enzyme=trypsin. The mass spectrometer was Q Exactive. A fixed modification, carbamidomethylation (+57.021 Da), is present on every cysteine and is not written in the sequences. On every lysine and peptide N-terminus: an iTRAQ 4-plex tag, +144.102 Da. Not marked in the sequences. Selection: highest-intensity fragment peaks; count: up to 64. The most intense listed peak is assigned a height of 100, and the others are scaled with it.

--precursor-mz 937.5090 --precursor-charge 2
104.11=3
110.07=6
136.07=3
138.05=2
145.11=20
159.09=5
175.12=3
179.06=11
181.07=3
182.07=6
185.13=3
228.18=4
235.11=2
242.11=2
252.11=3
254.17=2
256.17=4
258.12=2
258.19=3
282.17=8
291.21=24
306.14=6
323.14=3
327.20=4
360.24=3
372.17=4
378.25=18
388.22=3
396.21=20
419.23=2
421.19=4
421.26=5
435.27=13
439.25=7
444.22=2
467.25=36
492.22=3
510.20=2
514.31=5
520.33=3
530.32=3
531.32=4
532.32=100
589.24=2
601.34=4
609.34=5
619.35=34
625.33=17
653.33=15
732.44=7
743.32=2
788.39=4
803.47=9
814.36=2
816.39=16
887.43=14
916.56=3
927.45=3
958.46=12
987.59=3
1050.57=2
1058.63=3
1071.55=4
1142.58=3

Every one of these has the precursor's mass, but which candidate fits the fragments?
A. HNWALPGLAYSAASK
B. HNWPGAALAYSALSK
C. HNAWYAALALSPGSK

Option C. Matched fragment ions of the b and y series: 6 for A, 4 for B and 19 for C.

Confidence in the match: 0.99
Interpreted peaks: y1 291.21, y2 378.25, y3 435.27, y4 532.32, y5 619.35, y6 732.44, y7 803.47, y8 916.56, y9 987.59, y10 1058.63, b1 282.17, b2 396.21, b3 467.25, b4 653.33, b5 816.39, b6 887.43, b7 958.46, b8 1071.55, b9 1142.58, y2-18 360.24, y4-18 514.31, y5-18 601.34, a1 254.17, a3 439.25, a4 625.33, a5 788.39, internal-AL 185.13, internal-YA 235.11, internal-SPG 242.11, internal-AAL 256.17, internal-AW 258.12, internal-YAA 306.14, internal-AALA 327.20, internal-NAW 372.17, internal-YAAL 419.23, internal-AWY 421.19, internal-AWYA 492.22, H immonium 110.07, Y immonium 136.07, W immonium 159.09, tag ion 145.11